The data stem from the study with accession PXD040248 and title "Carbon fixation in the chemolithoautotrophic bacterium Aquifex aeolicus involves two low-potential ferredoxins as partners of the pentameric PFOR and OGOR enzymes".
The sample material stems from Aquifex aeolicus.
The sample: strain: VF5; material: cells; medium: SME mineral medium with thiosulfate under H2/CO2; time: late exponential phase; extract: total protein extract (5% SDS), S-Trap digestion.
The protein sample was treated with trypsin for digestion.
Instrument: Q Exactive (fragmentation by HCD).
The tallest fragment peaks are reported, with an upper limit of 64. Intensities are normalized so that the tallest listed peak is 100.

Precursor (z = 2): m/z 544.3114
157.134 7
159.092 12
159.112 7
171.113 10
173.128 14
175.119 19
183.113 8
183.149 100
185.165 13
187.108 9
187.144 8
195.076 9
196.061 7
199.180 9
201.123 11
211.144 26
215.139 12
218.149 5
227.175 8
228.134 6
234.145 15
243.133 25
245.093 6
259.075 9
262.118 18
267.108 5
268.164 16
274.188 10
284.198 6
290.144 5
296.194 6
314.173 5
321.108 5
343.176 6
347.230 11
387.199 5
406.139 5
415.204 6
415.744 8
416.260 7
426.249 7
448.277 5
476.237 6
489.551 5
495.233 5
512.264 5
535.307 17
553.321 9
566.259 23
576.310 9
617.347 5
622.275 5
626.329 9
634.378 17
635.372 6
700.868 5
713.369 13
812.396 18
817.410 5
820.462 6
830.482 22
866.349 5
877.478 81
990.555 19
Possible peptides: {"PIGWVSTISK": "firm, 99%"}
Modifications: none
Formula: C51H82N12O14
Precursor mass error: +0.8 ppm
Matched intensity: 54%
Bond coverage: 8 of 9
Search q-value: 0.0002
Source protein: Uncharacterized protein aq_928 (aq_928, O67071)
Position in protein: 25-34
Organism: Aquifex aeolicus
Precursor neutral mass: 1086.608 Da
Order taken from the database: S9-K10
Interpreted peaks:
157.134 7 unassigned
159.092 12 imm(W)
159.112 7 VS-CO internal
171.113 10 IG internal
173.128 14 IS-CO internal
175.119 19 unassigned
183.113 8 IS-H2O internal
183.149 100 a2
185.165 13 unassigned
187.108 9 VS internal
187.144 8 TI-CO internal
195.076 9 unassigned
196.061 7 unassigned
199.180 9 unassigned
201.123 11 IS internal
211.144 26 b2
215.139 12 TI internal
218.149 5 unassigned
227.175 8 unassigned
228.134 6 unassigned
234.145 15 y2
243.133 25 unassigned
245.093 6 unassigned
259.075 9 unassigned
262.118 18 unassigned
267.108 5 unassigned
268.164 16 b3
274.188 10 unassigned
284.198 6 unassigned
290.144 5 unassigned
296.194 6 unassigned
314.173 5 unassigned
321.108 5 unassigned
343.176 6 GWV internal
347.230 11 y3
387.199 5 unassigned
406.139 5 unassigned
415.204 6 unassigned
415.744 8 unassigned
416.260 7 unassigned
426.249 7 unassigned
448.277 5 y4
476.237 6 unassigned
489.551 5 unassigned
495.233 5 unassigned
512.264 5 unassigned
535.307 17 y5
553.321 9 b5
566.259 23 unassigned
576.310 9 unassigned
617.347 5 y6-NH3
622.275 5 unassigned
626.329 9 unassigned
634.378 17 y6
635.372 6 unassigned
700.868 5 unassigned
713.369 13 unassigned
812.396 18 unassigned
817.410 5 unassigned
820.462 6 y7
830.482 22 unassigned
866.349 5 unassigned
877.478 81 y8
990.555 19 y9